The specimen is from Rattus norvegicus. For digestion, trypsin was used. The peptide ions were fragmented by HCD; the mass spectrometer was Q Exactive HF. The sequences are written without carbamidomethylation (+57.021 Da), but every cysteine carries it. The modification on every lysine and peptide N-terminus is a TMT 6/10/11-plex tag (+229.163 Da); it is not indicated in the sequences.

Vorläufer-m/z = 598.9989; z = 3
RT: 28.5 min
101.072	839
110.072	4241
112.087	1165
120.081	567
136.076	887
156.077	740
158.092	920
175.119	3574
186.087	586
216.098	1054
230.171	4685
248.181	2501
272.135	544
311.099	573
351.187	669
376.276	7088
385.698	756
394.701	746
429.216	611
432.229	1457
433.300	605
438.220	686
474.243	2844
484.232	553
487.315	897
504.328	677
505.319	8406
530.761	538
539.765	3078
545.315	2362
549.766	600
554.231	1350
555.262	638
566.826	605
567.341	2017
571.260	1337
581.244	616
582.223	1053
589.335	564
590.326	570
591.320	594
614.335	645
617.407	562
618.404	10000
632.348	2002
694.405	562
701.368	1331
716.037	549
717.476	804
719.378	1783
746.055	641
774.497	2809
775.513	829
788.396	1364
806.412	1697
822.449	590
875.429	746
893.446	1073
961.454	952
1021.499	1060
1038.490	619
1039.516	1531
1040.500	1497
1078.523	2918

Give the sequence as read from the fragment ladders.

The 3+ precursor at m/z 598.9989 corresponds to a neutral mass of 1793.975 Da.

Here is the y series, read from the C-terminus and starting from water plus a proton (19.018):
y1 376.276: +357.258 = K(+229.16)
y2 505.319: +129.043 = E
y3 618.404: +113.085 = L/I
y4 717.476: +99.072 = V
y5 774.497: +57.021 = G
Last y ion to MH+: 1020.49 = an unread stretch

The b series is read from the N-terminus and starts from a proton (1.007):
b2 432.229: +431.222 = a mass that would fit A + M, or D + S, after taking off the terminal +229.16
b3 545.315: +113.086 = L/I
b4 632.348: +87.033 = S
b5 719.378: +87.030 = S
b6 806.412: +87.034 = S
b7 893.446: +87.034 = S
b8 1021.499: +128.053 = Q
b9 1078.523: +57.024 = G

Combined: [431.222 Da]LSSSSQGVLEK. These steps give only the mass of each gap. L is written for L/I.

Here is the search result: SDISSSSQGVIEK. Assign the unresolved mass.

431.222 Da is (tmt)-SD, whose residues add up to 431.222.
Calculated mass 1793.978 Da; observed 1793.975 Da.

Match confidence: 99%
What each peak is: 376.276 = y1, 505.319 = y2, 618.404 = y3, 717.476 = y4, 774.497 = y5, 432.229 = b2, 545.315 = b3, 632.348 = b4, 719.378 = b5, 806.412 = b6, 893.446 = b7, 1021.499 = b8, 1078.523 = b9, 614.335 = b4-H2O, 701.368 = b5-H2O, 788.396 = b6-H2O, 875.429 = b7-H2O, 158.092 = int(QG-CO), 186.087 = int(QG), 216.098 = int(SQ), 101.072 = immonium Q, 230.171 = tag ion